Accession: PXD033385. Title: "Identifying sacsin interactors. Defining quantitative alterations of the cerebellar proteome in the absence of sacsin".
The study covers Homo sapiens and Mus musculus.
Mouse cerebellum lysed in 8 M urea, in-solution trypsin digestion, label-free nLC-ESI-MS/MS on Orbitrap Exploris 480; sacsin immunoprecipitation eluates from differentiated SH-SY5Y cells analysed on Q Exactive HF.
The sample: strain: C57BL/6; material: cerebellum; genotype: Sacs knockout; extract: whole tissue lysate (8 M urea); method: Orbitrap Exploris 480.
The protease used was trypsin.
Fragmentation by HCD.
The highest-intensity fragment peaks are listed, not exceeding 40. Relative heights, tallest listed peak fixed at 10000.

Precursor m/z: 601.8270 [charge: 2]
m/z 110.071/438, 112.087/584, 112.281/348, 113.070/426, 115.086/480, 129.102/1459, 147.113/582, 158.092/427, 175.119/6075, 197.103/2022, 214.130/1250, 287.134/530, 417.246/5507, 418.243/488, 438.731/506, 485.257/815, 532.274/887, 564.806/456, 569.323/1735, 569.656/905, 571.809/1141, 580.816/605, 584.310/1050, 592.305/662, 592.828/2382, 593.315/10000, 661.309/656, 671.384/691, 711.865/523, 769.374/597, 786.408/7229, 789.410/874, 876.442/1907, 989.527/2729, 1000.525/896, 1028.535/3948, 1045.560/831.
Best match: GRLSKEDIER
Certainty: 99%
Modifications: none
Chemical formula: C49H87N17O18
Explained intensity: 77%
Bonds covered: 7 of 9
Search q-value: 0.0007
Neutral mass: 1201.639 Da
Residues the ladder does not order: G1-R2, I8-E9
Peak annotations: 112.087 R-NH3 immonium, 158.092 y1-NH3, 175.119 y1, 197.103 b2-NH3, 214.130 b2, 287.134 y2-NH3, 417.246 y3, 532.274 y4, 564.806 y9-NH3++, 592.828 p-H2O++, 593.315 p-NH3++, 661.309 y5, 671.384 b6, 786.408 b7, 789.410 y6, 876.442 y7, 989.527 y8, 1028.535 b9